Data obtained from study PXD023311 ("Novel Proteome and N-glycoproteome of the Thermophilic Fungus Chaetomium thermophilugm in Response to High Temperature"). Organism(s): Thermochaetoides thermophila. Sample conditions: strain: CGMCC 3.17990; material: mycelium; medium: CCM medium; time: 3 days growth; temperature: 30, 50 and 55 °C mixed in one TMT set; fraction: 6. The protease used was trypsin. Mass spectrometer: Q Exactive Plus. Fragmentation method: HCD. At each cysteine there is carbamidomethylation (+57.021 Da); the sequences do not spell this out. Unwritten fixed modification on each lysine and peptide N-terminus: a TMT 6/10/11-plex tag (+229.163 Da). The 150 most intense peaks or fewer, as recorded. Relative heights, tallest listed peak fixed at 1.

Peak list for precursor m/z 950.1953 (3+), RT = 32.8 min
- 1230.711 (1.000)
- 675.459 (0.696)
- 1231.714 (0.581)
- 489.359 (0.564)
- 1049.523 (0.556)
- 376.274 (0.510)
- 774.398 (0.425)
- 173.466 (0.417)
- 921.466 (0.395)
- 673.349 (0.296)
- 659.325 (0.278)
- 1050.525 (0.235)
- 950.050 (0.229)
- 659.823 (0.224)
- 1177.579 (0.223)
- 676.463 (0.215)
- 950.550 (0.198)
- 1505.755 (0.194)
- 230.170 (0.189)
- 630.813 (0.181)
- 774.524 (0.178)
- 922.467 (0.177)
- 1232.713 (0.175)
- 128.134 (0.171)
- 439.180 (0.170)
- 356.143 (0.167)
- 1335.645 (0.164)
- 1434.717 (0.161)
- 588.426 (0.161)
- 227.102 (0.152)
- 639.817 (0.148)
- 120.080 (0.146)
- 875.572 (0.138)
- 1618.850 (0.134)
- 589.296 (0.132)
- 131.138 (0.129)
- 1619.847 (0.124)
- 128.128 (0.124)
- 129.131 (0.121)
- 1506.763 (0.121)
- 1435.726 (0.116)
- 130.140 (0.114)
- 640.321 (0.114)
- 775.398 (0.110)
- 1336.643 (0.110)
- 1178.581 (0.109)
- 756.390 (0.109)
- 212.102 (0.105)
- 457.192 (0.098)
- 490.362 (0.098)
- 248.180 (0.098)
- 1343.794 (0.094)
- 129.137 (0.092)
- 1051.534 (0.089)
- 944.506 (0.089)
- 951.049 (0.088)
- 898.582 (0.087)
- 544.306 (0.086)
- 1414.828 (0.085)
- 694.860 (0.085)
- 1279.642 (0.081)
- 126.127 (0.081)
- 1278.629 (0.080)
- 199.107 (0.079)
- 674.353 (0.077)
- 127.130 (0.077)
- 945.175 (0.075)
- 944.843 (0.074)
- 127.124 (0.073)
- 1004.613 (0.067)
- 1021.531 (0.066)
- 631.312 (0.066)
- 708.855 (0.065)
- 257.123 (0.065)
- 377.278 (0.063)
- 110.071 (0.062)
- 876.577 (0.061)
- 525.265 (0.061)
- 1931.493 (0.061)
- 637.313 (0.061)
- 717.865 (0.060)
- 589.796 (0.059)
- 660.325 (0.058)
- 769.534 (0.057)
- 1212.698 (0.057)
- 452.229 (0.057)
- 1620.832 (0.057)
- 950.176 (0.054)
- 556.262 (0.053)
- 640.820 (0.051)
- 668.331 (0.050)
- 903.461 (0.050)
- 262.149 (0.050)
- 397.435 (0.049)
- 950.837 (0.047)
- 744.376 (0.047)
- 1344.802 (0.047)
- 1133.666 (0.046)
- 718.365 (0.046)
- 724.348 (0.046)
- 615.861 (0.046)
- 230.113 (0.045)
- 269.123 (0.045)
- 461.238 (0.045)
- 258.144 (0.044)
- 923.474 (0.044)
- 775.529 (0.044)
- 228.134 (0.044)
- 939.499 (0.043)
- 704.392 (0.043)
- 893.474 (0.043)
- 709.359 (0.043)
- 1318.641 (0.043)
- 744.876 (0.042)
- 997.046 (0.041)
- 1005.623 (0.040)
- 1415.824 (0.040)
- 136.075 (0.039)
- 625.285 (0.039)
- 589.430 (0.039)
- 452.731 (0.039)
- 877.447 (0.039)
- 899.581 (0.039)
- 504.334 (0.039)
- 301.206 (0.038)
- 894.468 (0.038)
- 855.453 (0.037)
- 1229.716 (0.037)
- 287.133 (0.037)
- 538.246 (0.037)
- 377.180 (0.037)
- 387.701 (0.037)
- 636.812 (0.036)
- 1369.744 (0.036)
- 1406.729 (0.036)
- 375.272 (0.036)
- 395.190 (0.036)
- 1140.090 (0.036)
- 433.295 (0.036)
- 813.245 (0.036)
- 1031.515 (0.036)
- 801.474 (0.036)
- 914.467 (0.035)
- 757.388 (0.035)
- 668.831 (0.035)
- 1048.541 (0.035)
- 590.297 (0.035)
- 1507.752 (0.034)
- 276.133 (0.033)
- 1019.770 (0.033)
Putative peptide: AGWETFQQTGVALPEETVSVLK, good, 90%
PTMs: only the fixed ones; Molecular formula: C124[13C]8H208N28[15N]2O39; Theoretical neutral mass: 2847.5424 Da; Error: +7.6 ppm; Share of listed intensity explained: 72%; Bonds covered: 20 of 21; Source protein: homoisocitrate dehydrogenase (CTHT_0055150, G0SBX6); Position in protein: 47-68; Protein's organism: Chaetomium thermophilum; Order not shown by the fragments: G2-W3
Annotated peaks: 1230.711 [y9]; 675.459 [y4]; 1231.714 [y9 M+1]; 489.359 [y2]; 1049.523 [b7]; 376.274 [y1]; 774.398 [b5]; 921.466 [b6]; 673.349 [b4]; 1050.525 [b7 M+1]; 1177.579 [b8]; 676.463 [y4 M+1]; 1505.755 [b12]; 230.170 [intact tag]; 774.524 [y5]; 922.467 [b6 M+1]; 1232.713 [y9 M+2]; 128.134 [reporter]; 356.143 [internal-PEE]; 1335.645 [b10]; 1434.717 [b11]; 588.426 [y3]; 227.102 [internal-PE]; 120.080 [imm F]; 875.572 [y6]; 1618.850 [b13]; 131.138 [reporter]; 1619.847 [b13 M+1]; 128.128 [reporter]; 129.131 [reporter]; 1506.763 [b12 M+1]; 1435.726 [b11 M+1]; 130.140 [reporter]; 775.398 [b5 M+1]; 1336.643 [b10 M+1]; 1178.581 [b8 M+1]; 756.390 [b5-H2O]; 212.102 [internal-QT-H2O]; 457.192 [internal-PEET]; 490.362 [y2 M+1]; 1343.794 [y10]; 129.137 [reporter]; 1051.534 [b7 M+2]; 944.506 [precursor-NH3 3+]; 544.306 [b3]; 1414.828 [y11]; 1279.642 [b9 M+1]; 126.127 [reporter]; 1278.629 [b9]; 199.107 [internal-PE-CO]; 674.353 [b4 M+1]; 127.130 [reporter]; 945.175 [precursor-NH3 3+ M+2]; 944.843 [precursor-NH3 3+ M+1]; 127.124 [reporter]; 1004.613 [y7]; 1021.531 [a7]; 257.123 [internal-QQ]; 377.278 [y1 M+1]; 876.577 [y6 M+1]; 1212.698 [y9-H2O]; 556.262 [internal-PEETV]; 903.461 [b6-H2O]; 1344.802 [y10 M+1]; 1133.666 [y8]; 615.861 [y9 2+]; 230.113 [internal-QT]; 269.123 [internal-QTG-H2O]; 258.144 [internal-TGV]; 923.474 [b6 M+2]; 775.529 [y5 M+1]; 228.134 [internal-GVA]; 893.474 [a6]; 1005.623 [y7 M+1]; 1415.824 [y11 M+1]; 589.430 [y3 M+1]; 301.206 [b1]; 287.133 [internal-QTG]; 377.180 [internal-TFQ]; 1406.729 [a11]; 1031.515 [b7-H2O]; 757.388 [b5-H2O M+1]; 276.133 [internal-FQ]